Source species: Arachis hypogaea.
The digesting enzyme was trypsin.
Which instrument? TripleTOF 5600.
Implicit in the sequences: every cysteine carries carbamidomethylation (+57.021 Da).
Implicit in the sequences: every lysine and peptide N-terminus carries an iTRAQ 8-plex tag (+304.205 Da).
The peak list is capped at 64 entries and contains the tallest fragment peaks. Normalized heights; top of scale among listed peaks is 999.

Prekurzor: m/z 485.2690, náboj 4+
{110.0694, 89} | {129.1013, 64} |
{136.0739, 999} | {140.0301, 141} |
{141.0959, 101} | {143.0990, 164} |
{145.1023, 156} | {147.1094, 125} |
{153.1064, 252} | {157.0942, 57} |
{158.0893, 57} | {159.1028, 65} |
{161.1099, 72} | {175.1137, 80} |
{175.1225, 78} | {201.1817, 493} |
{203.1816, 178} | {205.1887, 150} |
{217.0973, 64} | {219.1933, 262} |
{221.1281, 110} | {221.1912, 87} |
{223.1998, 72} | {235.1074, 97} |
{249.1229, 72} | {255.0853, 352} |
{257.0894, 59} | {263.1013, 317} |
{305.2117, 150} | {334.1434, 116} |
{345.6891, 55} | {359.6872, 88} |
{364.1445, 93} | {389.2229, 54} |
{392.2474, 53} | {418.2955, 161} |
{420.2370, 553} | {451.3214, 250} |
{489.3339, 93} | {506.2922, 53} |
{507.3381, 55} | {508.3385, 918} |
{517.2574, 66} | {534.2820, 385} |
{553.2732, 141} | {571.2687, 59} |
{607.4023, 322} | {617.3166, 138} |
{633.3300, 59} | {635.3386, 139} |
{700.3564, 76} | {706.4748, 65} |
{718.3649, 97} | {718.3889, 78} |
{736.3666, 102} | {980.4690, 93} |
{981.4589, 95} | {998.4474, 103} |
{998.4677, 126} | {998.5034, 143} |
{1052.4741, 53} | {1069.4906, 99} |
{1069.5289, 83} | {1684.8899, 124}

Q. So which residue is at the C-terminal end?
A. K = lysine.

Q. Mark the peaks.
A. {"y1 +K": 451.3214, "y2 +G": 508.3385, "y3 +V": 607.4023, "y4 +V": 706.4748, "b1 +D": 420.2370, "b2 +N": 534.2820, "b3 +T": 635.3386, "b4 +T": 736.3666, "b6 +FD": 998.4677, "b7 +A": 1069.5289, "b2-17": 517.2574, "b3-18": 617.3166, "b4-18": 718.3649, "b6-18": 980.4690, "b6-17": 981.4589, "b7-17": 1052.4741, "a1": 392.2474, "a2": 506.2922, "internal TF-28": 221.1281, "internal AY": 235.1074, "internal TF": 249.1229, "internal FD": 263.1013, "imm Y": 136.0739, "tag ion": 305.2117}

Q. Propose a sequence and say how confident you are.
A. {"DNTTFDAYVVGK": "confident"}

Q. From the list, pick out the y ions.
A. y1, y2, y3 and y4.